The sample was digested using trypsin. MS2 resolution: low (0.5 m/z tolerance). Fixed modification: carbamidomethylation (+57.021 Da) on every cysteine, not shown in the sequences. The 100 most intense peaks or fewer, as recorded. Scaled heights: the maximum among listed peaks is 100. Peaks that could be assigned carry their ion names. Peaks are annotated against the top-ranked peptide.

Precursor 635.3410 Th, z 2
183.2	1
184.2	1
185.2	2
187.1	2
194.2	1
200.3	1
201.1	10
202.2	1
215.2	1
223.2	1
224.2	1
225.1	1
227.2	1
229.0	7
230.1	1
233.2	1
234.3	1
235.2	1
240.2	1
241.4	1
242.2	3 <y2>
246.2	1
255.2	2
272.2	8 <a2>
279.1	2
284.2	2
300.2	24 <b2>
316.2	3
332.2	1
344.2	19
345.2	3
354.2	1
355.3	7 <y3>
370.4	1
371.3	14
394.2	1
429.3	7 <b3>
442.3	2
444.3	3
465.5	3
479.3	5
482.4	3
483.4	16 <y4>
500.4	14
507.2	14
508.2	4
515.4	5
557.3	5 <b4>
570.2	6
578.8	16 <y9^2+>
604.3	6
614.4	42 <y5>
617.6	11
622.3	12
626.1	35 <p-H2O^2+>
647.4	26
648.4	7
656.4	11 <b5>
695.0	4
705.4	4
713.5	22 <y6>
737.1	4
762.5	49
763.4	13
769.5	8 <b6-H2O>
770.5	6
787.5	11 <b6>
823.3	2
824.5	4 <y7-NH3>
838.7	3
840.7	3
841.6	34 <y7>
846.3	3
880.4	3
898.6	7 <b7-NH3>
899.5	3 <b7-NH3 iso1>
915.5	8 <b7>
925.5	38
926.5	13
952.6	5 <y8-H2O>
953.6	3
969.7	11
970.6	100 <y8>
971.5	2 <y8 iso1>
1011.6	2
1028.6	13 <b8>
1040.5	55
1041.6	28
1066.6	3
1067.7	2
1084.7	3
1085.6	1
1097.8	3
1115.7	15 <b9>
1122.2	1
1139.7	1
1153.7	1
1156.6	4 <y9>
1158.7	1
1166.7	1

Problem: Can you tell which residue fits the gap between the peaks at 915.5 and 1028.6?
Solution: The spacing comes out at 113.1. That corresponds to leucine or isoleucine (L/I), residue mass 113.1.

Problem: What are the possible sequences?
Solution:
* LWEQVMQLSK[+8.0142] 99%

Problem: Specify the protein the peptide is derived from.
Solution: Formate acetyltransferase (pflB, Q99WZ7), residues 54 to 63.

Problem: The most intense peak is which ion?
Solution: The ion y8 accounts for m/z 970.6: the last 8 residues (EQVMQLSK), charge 1+.

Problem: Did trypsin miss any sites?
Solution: The peptide contains none.